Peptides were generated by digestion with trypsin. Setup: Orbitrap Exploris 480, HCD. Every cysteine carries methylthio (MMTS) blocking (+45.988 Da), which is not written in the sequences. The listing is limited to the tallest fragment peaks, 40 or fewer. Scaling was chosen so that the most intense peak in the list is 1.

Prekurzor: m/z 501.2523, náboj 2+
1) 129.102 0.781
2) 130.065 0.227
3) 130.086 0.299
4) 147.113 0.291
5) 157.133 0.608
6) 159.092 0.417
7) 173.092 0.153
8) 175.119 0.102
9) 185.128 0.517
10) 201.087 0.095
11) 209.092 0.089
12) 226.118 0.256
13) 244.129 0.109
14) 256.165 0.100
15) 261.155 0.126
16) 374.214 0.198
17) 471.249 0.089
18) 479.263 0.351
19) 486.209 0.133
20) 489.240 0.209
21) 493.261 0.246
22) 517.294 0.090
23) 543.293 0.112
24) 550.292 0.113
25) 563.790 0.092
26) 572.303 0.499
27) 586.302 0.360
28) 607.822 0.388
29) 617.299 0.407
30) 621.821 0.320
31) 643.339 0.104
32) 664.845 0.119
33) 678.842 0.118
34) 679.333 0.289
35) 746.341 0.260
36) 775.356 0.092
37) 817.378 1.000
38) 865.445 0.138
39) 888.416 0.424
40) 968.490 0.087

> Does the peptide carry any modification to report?
None.

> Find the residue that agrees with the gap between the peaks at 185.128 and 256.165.
It works out to 71.037, which fits alanine (A) (residue mass 71.037).

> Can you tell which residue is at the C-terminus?
R, that is, arginine.

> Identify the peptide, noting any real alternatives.
LAAEQDAQR
Chance of being right: 0.99

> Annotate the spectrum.
a2: 157.133
y1: 175.119
b2: 185.128
b3: 256.165
y3: 374.214
y4: 489.240
y5: 617.299
y6: 746.341
y7: 817.378
y8: 888.416

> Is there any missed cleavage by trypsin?
Zero.